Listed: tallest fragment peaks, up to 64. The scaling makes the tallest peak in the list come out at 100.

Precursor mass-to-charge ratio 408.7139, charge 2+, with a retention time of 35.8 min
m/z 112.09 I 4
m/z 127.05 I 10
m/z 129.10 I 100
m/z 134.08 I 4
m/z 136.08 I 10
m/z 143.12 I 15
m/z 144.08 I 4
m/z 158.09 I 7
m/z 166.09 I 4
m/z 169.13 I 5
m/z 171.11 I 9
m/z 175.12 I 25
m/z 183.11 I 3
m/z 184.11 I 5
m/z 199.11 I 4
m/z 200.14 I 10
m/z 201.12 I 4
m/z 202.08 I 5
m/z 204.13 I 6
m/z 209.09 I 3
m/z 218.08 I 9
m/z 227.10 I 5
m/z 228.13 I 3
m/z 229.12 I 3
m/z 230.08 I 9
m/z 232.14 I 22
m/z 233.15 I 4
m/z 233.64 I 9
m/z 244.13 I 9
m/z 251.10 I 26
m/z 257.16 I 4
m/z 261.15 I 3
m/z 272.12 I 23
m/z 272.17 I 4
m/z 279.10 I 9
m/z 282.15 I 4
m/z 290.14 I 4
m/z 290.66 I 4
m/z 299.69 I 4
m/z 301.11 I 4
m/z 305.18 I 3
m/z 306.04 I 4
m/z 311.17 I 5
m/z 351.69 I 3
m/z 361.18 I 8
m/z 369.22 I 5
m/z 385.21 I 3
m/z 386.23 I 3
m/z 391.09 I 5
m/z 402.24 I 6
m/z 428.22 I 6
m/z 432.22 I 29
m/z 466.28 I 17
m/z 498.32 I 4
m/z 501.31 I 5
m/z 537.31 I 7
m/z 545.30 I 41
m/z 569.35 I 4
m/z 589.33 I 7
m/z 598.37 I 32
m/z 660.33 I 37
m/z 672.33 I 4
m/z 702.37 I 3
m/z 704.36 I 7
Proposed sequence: (+57.02)-VDIAEGR
P(correct): 0.85
Other contenders: anything else (prob. 0.15)
Formula: C33H57N11O13
Calculated monoisotopic mass: 815.4137 Da
Precursor error: -0.6 ppm
Cleavages seen: 6 of 6
Taxon: Homo sapiens
Order taken from the database: none
Interpreted peaks:
129.10  a1+
545.30  y5+
660.33  y6+
432.22  y4+
175.12  y1+
272.12  b2+
232.14  y2+
244.13  a2+
361.18  y3+
158.09  y1-NH3+
201.12  int DI-CO
112.09  imm(R-NH3)
229.12  int DI

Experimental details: Sample origin: Homo sapiens. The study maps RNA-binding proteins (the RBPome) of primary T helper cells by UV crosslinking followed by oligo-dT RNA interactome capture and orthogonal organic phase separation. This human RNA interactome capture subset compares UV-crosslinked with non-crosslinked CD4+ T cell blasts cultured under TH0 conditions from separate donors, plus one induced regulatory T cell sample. Sample conditions: material: CD4+ T helper cells (TH0 culture); treatment: UV crosslinking; extract: oligo-dT RNA interactome capture eluate, RNase treated. The protease used was trypsin. Instrument: Q Exactive HF (fragmentation by HCD).